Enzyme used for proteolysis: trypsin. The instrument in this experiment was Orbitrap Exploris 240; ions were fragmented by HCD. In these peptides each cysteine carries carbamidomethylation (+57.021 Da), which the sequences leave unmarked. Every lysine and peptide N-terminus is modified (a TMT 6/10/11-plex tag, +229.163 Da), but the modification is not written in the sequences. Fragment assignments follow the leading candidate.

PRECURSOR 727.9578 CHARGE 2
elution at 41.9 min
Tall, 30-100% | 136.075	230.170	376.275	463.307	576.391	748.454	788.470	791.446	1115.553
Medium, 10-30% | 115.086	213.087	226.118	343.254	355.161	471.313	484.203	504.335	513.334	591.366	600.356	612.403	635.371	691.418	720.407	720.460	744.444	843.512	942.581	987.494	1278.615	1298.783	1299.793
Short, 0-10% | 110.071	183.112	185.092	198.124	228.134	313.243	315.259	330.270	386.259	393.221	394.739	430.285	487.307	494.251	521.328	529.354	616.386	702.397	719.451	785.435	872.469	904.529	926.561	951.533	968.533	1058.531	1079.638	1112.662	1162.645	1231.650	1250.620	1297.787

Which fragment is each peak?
{"y1": 376.275, "y2": 513.334, "y3": 612.403, "y6": 926.561, "y8": 1112.662, "b1": 343.254, "b2": 430.285, "b3": 529.354, "b4": 616.386, "b5": 744.444, "b6": 843.512, "b7": 942.581, "b8": 1079.638, "a1": 315.259, "prec-NH3²⁺": 719.451, "Imm-H": 110.071, "tag ion": 230.170}

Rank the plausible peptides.
LSVSQVVHK
Confidence in the match: 99%

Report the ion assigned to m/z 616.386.
The ion b4 gives the peak at m/z 616.386; it corresponds to the first 4 residues (LSVS), charge 1+.

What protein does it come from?
Serine protease inhibitor A3K (Serpina3k, P07759), residues 352 to 360; it is shared, with other genes numbering 1.

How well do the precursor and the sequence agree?
Error -0.8 ppm vs. calculated m/z 727.9584.